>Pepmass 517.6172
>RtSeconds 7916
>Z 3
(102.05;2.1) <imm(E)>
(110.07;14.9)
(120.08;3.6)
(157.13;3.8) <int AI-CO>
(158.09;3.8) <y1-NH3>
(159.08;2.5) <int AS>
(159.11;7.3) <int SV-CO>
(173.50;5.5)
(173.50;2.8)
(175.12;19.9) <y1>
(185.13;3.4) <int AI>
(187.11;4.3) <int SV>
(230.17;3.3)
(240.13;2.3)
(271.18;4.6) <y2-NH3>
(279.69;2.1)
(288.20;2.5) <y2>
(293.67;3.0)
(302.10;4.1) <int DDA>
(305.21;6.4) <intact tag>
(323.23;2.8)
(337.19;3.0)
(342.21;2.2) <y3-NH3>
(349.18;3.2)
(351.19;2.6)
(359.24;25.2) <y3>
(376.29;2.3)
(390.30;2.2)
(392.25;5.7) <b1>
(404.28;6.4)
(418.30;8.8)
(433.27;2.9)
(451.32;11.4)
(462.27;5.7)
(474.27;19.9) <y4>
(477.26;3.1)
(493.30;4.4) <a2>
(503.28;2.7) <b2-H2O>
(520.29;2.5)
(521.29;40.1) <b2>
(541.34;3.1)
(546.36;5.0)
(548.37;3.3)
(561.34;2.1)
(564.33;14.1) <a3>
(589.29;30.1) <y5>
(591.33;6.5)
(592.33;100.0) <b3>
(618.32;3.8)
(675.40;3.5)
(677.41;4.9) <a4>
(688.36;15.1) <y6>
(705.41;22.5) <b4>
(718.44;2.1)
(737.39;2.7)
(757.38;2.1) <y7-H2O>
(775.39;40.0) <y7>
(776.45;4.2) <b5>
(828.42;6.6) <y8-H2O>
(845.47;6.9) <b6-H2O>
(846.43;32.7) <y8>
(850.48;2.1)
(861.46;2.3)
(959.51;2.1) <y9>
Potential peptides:
1. [+304.2071]-SEAIASVDDAIR	99%
PTMs: a TMTpro tag on the N-terminus
Calculated monoisotopic mass: 1549.8272 Da
Share of listed intensity explained: 77%
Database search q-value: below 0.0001
From protein: Epidermal growth factor receptor kinase substrate 8-like protein 2 (Eps8l2, Q99K30)
Residues: 65-76
Taxon: Mus musculus

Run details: The sample comes from Mus musculus. Proteins were cut into peptides with trypsin. Acquired on Orbitrap Fusion with HCD.